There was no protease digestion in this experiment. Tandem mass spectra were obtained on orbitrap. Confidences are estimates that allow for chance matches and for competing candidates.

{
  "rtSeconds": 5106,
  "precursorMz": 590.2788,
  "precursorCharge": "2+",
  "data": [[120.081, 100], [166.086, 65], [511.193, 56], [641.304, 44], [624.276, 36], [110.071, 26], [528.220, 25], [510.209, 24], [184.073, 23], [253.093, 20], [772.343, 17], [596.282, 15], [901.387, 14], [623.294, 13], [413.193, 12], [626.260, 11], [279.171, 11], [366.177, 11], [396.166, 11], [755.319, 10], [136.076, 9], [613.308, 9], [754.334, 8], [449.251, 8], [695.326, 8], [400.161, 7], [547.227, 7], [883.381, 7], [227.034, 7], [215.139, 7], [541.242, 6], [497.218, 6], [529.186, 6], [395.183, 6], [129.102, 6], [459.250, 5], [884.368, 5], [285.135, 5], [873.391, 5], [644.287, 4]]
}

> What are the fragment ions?
110.071 is H immonium; 120.081 is F immonium; 166.086 is y(1)+; 253.093 is int(HD); 279.171 is y(2)+; 285.135 is int(FH); 366.177 is int(HDL); 395.183 is b(3)-H2O+; 396.166 is b(3)-NH3+; 400.161 is int(FHD); 413.193 is b(3)+; 497.218 is int(HDLM); 510.209 is b(4)-H2O+; 511.193 is b(4)-NH3+; 528.220 is b(4)+; 613.308 is a(5)+; 623.294 is b(5)-H2O+; 624.276 is b(5)-NH3+; 641.304 is b(5)+; 754.334 is b(6)-H2O+; 755.319 is b(6)-NH3+; 772.343 is b(6)+; 873.391 is a(7)+; 883.381 is b(7)-H2O+; 884.368 is b(7)-NH3+; 901.387 is b(7)+

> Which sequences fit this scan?
QFHDLMELF
Probability correct: 0.99
Other possibilities: none

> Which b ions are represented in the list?
b3, b4, b5, b6 and b7.

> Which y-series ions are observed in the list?
y1 and y2.

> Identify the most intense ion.
The peak at m/z 120.081 comes from F immonium, that is, the immonium ion of phenylalanine.

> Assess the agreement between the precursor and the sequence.
The computed m/z is 590.2788; the error is therefore 0.0 ppm.